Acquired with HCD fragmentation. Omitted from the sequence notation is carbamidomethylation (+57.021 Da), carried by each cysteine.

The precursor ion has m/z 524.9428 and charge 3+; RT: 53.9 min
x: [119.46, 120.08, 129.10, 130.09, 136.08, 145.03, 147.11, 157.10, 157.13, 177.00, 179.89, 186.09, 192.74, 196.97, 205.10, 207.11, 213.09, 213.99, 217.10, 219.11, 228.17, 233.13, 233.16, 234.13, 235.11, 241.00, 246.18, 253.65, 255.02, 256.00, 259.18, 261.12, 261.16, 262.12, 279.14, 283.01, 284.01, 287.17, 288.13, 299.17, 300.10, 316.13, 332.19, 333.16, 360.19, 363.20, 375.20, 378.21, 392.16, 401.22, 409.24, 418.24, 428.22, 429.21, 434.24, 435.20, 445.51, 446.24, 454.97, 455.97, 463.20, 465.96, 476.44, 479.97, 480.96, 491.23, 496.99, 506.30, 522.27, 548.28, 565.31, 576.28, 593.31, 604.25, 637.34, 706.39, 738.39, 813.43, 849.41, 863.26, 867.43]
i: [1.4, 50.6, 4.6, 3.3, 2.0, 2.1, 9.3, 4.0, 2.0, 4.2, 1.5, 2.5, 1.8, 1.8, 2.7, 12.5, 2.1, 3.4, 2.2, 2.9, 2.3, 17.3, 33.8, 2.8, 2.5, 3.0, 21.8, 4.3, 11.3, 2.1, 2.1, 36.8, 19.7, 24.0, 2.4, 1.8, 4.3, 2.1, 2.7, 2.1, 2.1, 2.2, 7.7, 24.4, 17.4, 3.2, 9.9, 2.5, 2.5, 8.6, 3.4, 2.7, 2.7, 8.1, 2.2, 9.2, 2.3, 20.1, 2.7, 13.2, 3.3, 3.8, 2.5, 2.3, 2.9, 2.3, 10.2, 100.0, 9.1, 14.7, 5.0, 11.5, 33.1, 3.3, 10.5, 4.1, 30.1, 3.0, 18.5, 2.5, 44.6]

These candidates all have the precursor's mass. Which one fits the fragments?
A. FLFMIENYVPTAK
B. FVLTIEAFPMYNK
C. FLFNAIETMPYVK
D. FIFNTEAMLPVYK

C: FLFNAIETMPYVK. Totals of matched b and y ions: 2 for A, 2 for B, 12 for C and 6 for D.

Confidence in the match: 99%
Assigned peaks:
506.30  y4+
120.08  immonium F
867.43  y7+
261.12  internal PY
233.16  a2+
593.31  b5+
738.39  y6+
333.16  internal FNA
262.12  internal FN
246.18  y2+
446.24  internal LFNA
261.16  b2+
849.41  y7-H2O+
360.19  internal PYV
233.13  internal PY-CO
576.28  b5-NH3+
637.34  y5+
375.20  internal LFN
147.11  y1+
522.27  b4+
565.31  a5+
129.10  y1-H2O+
253.65  y4++
706.39  b6+
409.24  y3+
130.09  y1-NH3+
428.22  internal NAIE
186.09  internal NA
392.16  internal MPY
228.17  y2-H2O+
491.23  internal MPYV
299.17  internal NAI
136.08  immonium Y